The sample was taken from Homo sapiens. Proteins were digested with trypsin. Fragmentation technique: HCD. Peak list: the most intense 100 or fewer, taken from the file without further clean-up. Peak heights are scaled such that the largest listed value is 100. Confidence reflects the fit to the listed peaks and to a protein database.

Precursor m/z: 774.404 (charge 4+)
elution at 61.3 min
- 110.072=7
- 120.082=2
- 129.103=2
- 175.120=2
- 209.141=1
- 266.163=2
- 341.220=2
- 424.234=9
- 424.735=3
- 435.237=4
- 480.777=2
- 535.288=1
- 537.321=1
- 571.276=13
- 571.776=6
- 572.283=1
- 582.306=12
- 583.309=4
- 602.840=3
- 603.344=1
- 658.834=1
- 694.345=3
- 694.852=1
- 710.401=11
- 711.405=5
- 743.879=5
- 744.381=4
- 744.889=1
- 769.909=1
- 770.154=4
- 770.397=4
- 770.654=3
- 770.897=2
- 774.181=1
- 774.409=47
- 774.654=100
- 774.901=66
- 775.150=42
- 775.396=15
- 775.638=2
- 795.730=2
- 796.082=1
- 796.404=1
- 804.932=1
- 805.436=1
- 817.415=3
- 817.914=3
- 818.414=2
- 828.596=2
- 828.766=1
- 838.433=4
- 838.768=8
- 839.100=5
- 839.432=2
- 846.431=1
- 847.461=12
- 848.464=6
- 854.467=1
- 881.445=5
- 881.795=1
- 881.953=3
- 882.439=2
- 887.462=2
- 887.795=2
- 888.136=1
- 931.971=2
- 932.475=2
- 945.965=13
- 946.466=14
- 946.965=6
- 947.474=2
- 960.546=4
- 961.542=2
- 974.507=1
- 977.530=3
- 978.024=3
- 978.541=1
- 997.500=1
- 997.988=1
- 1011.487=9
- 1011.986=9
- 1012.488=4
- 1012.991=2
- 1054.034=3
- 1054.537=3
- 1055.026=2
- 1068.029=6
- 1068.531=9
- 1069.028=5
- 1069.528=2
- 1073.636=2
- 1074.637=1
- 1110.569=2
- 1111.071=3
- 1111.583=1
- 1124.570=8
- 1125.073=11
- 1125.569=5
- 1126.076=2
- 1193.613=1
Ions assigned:
y1 +R	175.120
y3 +PY	435.237
y4 +F	582.306
y5 +K	710.401
y6 +H	847.461
y6(2+)	424.234
y7 +L	960.546
y7(2+)	480.777
y8 +L	1073.636
y8(2+)	537.321
y9(2+) +M	602.840
y12(2+) +FQE	804.932
y13(2+) +V	854.467
y15(2+) +FV	977.530
b9(2+)	571.276
b11(2+) +FV	694.345
b12(2+) +V	743.879
b13(2+) +F	817.415
b14(2+) +Q	881.445
b15(2+) +E	945.965
b16(2+) +M	1011.487
b17(2+) +L	1068.029
b18(2+) +L	1124.570
b19(3+) +H	795.730
b20(3+) +K	838.433
b21(3+) +F	887.462
y12-NH3(2+)	796.404
precursor-H2O(4+)	769.909
precursor-NH3(4+)	770.154
int. HK	266.163
Imm-H	110.072
Imm-F	120.082
y6(2+) 13C	424.735
b9(2+) 13C	571.776
b9(2+) 13C2	572.283
y4 13C	583.309
y9(2+) 13C	603.344
b11(2+) 13C	694.852
y5 13C	711.405
b12(2+) 13C	744.381
b12(2+) 13C2	744.889
precursor-NH3(4+) 13C	770.397
precursor-NH3(4+) 13C2	770.654
y12(2+) 13C	805.436
b13(2+) 13C	817.914
b13(2+) 13C2	818.414
b20(3+) 13C	838.768
b20(3+) 13C2	839.100
b20(3+) 13C3	839.432
y6 13C	848.464
b14(2+) 13C	881.953
b21(3+) 13C	887.795
b21(3+) 13C2	888.136
b15(2+) 13C	946.466
b15(2+) 13C2	946.965
b15(2+) 13C3	947.474
y7 13C	961.542
y15(2+) 13C	978.024
b16(2+) 13C	1011.986
b16(2+) 13C2	1012.488
b16(2+) 13C3	1012.991
b17(2+) 13C	1068.531
b17(2+) 13C2	1069.028
b17(2+) 13C3	1069.528
y8 13C	1074.637
b18(2+) 13C	1125.073
b18(2+) 13C2	1125.569
b18(2+) 13C3	1126.076
Peptide matches:
1. SSVYRRYNDFVVFQEMLLHKFPYR (0.99)
Source protein: Sorting nexin-8 (SNX8, Q9Y5X2) | Location: 104-127 | Residues the ladder does not order: S1-D9, F10-V11, P22-Y23